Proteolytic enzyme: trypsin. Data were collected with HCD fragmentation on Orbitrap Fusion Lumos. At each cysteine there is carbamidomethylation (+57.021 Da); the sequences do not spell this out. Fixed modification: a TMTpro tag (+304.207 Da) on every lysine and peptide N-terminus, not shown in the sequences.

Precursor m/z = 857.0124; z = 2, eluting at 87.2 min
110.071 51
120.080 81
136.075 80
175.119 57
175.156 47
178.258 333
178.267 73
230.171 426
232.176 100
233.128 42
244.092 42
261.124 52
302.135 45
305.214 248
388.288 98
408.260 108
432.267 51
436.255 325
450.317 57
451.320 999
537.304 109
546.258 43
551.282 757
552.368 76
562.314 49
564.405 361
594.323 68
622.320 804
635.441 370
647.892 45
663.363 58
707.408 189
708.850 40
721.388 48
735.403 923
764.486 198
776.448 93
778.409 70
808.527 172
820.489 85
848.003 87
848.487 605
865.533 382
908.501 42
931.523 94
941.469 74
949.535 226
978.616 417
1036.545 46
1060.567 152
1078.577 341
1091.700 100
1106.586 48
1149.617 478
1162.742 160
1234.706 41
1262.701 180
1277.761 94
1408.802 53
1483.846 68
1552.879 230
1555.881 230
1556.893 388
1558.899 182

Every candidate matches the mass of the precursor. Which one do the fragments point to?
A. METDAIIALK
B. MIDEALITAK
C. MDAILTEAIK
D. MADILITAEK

Candidate C: MDAILTEAIK. Matched b and y ion counts: 8 for A, 4 for B, 18 for C and 10 for D.

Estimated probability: 0.99
Peak identities:
451.320: y1
564.405: y2
635.441: y3
764.486: y4
865.533: y5
978.616: y6
1091.700: y7
1162.742: y8
1277.761: y9
436.255: b1
551.282: b2
622.320: b3
735.403: b4
848.487: b5
949.535: b6
1078.577: b7
1149.617: b8
1262.701: b9
931.523: b6-H2O
1060.567: b7-H2O
408.260: a1
594.323: a3
707.408: a4
820.489: a5
1234.706: a9
848.003: p-H2O(2+)
302.135: internal TEA
305.214: cleaved tag